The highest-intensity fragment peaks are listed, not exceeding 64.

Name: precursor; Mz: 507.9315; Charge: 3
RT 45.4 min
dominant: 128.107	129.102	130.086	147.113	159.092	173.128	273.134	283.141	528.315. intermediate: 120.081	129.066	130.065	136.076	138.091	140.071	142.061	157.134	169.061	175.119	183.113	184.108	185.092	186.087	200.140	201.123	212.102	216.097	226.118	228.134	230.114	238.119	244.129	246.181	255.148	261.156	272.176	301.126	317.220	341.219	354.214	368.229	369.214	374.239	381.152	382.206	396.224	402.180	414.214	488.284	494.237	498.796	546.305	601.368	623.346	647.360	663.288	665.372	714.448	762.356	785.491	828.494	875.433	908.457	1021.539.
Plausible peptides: {"VTNWLNEHPNAVK": "very high, 99%"}
Mods: none
Chemical formula: C68H104N20O20
Calculated monoisotopic mass: 1520.7736 Da
Error: -0.6 ppm
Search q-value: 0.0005
From protein: Uncharacterized protein (TDE_1585, Q73MC4)
Location: 41-53
Organism: Treponema denticola
Observed mass: 1520.773 Da
Peak identities: 129.102: y1-H2O+, 130.086: y1-NH3+, 147.113: y1+, 159.092: W immonium, 173.128: a2+, 183.113: b2-H2O+, 201.123: b2+, 246.181: y2+, 283.141: PNA internal, 317.220: y3+, 381.152: NEH internal, 382.206: PNAV internal, 402.180: TNW internal, 414.214: NWL internal, 494.237: LNEH internal, 528.315: y5+, 665.372: y6+, 908.457: y8+, 1021.539: y9+
Apparently also in the isolation window: QTAIINLNK (2+), giving 230.114: b2+, 261.156: y2+, 374.239: y3+, 488.284: y4+, 601.368: y5+, 714.448: y6+, 785.491: y7+

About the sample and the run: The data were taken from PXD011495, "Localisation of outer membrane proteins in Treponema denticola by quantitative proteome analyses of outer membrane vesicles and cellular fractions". The specimen is from Treponema denticola ATCC 35405. Sample details: strain: ATCC 35405. Digested with trypsin. Measurements were performed with Q Exactive as the instrument.